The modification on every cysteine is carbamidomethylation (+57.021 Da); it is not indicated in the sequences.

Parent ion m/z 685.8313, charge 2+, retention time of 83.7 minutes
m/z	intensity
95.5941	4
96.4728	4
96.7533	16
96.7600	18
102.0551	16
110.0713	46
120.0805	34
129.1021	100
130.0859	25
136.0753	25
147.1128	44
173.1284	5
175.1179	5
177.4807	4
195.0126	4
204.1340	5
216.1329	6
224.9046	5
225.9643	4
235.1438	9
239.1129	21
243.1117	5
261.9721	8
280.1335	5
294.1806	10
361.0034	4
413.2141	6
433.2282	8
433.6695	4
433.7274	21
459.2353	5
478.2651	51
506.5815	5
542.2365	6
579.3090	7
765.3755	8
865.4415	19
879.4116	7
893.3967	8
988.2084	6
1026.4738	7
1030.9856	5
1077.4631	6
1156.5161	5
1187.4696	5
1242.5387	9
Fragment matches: 147.11 [y1], 294.18 [y2], 478.27 [y4], 579.31 [y5], 765.38 [y7], 879.41 [y8], 1026.47 [y9], 216.13 [b2], 893.40 [b8], 129.10 [y1-H2O], 130.09 [y1-NH3], 102.06 [imm(E)], 120.08 [imm(F)]
Possible identities:
- KSEFNDATPSFK: 0.99
Error: -2.4 ppm
Intensity explained: 51%
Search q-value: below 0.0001
Protein match: RRM domain-containing protein (TRIADDRAFT_57615, B3RZY1)
Protein positions: 308-319
Measured neutral mass: 1369.648 Da

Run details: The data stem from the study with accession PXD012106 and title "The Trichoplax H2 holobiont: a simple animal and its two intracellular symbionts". Sample species: Trichoplax sp. H2. Digested with trypsin. MS2 spectra: HCD, acquired on Q Exactive.